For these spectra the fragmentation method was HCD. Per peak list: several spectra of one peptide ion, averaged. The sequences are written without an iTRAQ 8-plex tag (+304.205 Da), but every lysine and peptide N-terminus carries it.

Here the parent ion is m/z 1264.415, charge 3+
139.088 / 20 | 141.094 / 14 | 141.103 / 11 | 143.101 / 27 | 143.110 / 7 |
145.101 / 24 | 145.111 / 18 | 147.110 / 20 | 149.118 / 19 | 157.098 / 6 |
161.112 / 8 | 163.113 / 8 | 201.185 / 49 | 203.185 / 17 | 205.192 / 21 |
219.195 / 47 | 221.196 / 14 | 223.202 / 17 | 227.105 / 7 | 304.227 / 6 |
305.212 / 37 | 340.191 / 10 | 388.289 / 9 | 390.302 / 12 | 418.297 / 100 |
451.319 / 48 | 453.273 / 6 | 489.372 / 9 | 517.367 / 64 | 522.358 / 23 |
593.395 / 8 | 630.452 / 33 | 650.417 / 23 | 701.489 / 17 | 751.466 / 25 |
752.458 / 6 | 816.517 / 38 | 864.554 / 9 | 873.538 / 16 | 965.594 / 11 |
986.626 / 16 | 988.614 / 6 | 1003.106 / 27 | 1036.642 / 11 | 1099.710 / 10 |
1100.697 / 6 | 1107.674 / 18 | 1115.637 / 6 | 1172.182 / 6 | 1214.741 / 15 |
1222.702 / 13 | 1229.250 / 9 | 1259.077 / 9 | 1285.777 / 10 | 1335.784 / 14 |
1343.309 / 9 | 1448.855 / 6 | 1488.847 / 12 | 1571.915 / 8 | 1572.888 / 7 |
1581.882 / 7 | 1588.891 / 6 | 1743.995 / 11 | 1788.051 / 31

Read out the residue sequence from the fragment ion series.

For the precursor at m/z 1264.415 in charge state 3+, the neutral mass is 3790.223 Da.

y ions in order from the C-terminus, measured from water plus a proton (19.018):
y1 451.319: +432.301 = K(+304.21)
y2 522.358: +71.039 = A
y3 593.395: +71.037 = A
y4 650.417: +57.022 = G
y5 751.466: +101.049 = T
y6 864.554: +113.088 = L/I
y7 965.594: +101.040 = T
y8 1036.642: +71.048 = A
y9 1107.674: +71.032 = A
y10 1222.702: +115.028 = D
y11 1335.784: +113.082 = L/I
y12 1448.855: +113.071 = L/I
y 1788.051: +339.196 = a gap (residues unknown)
Difference between MH+ and the last y ion: 2003.18 = a gap (residues unknown)

b-ion series, N-terminus onward, starting at 1.007 (a proton):
b1 418.297: +417.290 = L/I with the terminal +304.21
b2 517.367: +99.070 = V
b3 630.452: +113.085 = L/I
b4 701.489: +71.037 = A
b5 816.517: +115.028 = D
b6 873.538: +57.021 = G
b7 986.626: +113.088 = L/I
b8 1099.710: +113.084 = L/I
b9 1214.741: +115.031 = D
b10 1285.777: +71.036 = A
b 1571.915: +286.138 = a gap (residues unknown)

From b 1571.915, y 1788.051 and the neutral mass: 432.27 = K(+304.21)

Reading, N- to C-terminus: LVLADGLLDA(286.138 Da)K(339.196 Da)LLDAATLTGAAK (unresolved stretches are given as masses). Mass does not tell L from I, so L stands for either.

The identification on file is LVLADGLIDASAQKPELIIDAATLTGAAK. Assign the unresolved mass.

286.138 Da is SAQ, whose residues add up to 286.128.
339.196 Da is PEL, whose residues add up to 339.179.
The whole peptide comes to 3790.222 Da, against 3790.223 measured.

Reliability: 0.99
Annotated peaks: 418.297 [b1] | 517.367 [b2] | 451.319 [y1] | 816.517 [b5] | 305.212 [tag ion] | 630.452 [b3] | 1788.051 [y15] | 751.466 [y5] | 650.417 [y4] | 522.358 [y2] | 1107.674 [y9] | 701.489 [b4] | 986.626 [b7] | 873.538 [b6] | 1214.741 [b9] | 1335.784 [y11] | 1222.702 [y10] | 390.302 [a1] | 965.594 [y7] | 1036.642 [y8] | 1099.710 [b8] | 340.191 [internal PEL] | 1285.777 [b10] | 489.372 [a2] | 864.554 [y6] | 593.395 [y3] | 1571.915 [b13] | 227.105 [internal PE] | 1572.888 [y26-NH3 2+] | 752.458 [y5 isotope] | 1448.855 [y12] | 453.273 [internal PELI] | 1100.697 [b8 isotope]